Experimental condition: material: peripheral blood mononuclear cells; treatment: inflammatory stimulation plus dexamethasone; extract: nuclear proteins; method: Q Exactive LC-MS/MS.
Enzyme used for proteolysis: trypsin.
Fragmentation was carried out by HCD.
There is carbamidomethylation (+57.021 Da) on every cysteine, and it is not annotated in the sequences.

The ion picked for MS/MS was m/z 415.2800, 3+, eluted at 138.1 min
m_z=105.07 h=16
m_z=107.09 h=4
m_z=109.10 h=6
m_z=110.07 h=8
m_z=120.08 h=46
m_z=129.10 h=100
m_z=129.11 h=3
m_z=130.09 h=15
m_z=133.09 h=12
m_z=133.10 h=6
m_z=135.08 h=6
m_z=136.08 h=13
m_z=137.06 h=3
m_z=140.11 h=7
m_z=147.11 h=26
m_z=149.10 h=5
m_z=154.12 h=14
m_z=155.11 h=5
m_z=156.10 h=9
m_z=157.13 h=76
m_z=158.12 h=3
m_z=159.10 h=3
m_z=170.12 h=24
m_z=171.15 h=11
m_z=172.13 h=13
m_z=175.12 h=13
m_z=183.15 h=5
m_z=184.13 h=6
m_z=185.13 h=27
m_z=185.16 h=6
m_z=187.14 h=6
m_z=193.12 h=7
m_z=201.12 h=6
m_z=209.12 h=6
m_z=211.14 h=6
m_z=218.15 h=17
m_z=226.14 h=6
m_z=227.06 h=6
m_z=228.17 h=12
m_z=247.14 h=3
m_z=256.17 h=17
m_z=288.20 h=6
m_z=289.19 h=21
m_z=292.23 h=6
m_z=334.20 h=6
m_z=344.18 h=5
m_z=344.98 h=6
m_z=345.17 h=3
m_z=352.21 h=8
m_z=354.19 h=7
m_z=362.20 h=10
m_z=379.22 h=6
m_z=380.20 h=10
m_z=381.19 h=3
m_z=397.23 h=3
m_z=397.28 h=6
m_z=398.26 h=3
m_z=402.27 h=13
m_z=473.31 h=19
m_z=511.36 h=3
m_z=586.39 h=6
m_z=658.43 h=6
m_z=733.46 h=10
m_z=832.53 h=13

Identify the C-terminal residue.
Lysine, K.

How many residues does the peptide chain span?
12 residues long.

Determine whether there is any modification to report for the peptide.
No modifications to list.

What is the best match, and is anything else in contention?
- AIVKVFLALAAK	high, 90%

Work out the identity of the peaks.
{"129.10": "y1-H2O", "157.13": "a2", "120.08": "immonium F", "185.13": "b2", "147.11": "y1", "289.19": "y3", "473.31": "y5", "256.17": "int(ALA)", "218.15": "y2", "130.09": "y1-NH3", "402.27": "y4", "832.53": "y8", "733.46": "y7", "201.12": "y2-NH3", "586.39": "y6", "658.43": "b6", "511.36": "b5"}

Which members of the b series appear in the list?
b2, b5 and b6.

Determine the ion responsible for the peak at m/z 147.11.
m/z 147.11 is identified as y1, representing the last residue (K), charge 1+.

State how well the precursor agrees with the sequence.
Theoretical m/z 415.2761; mass error +9.5 ppm.